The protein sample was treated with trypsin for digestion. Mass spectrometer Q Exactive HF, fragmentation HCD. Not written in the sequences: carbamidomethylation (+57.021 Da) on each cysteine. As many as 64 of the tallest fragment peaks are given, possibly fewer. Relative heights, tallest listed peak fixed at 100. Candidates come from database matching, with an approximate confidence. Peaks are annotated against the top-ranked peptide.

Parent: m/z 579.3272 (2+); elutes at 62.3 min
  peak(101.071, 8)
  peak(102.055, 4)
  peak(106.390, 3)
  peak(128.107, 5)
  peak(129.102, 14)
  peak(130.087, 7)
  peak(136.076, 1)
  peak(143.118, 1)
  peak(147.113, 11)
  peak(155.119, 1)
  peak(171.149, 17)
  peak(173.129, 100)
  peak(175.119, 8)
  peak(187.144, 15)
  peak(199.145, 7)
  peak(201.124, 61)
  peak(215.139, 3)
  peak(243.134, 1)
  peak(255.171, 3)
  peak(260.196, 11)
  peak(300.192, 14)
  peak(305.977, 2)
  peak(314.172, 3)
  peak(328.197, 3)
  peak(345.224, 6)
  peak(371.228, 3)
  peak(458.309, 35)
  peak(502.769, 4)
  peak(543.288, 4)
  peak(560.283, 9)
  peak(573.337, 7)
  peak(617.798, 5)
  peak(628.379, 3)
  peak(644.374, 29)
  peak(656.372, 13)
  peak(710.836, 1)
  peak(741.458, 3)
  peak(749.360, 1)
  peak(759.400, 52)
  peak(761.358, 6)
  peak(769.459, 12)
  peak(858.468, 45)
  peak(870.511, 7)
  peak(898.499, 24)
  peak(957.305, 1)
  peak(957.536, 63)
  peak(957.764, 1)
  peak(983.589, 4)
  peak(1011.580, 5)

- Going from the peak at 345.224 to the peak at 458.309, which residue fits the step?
  The peaks are 113.085 apart, matching leucine or isoleucine (L/I) with residue mass 113.084.

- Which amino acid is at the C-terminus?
  Arginine, written R.

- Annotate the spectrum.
  y1 (175.12) | y3 (345.22) | y4 (458.31) | y5 (573.34) | y6 (644.37) | y7 (759.40) | y8 (858.47) | y9 (957.54) | b2 (201.12) | b3 (300.19) | y3-NH3 (328.20) | a2 (173.13) | internal VV-CO (171.15) | internal VV (199.15) | internal VVD (314.17)

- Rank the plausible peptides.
  TVVVDADIGLR - confident

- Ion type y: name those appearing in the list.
  y1, y3, y4, y5, y6, y7, y8 and y9.

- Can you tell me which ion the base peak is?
  At m/z 173.129: a2, corresponding to the first 2 residues (TV), charge 1+, minus CO.

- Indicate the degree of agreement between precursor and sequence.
  A theoretical m/z of 579.3299 puts the error at -4.6 ppm.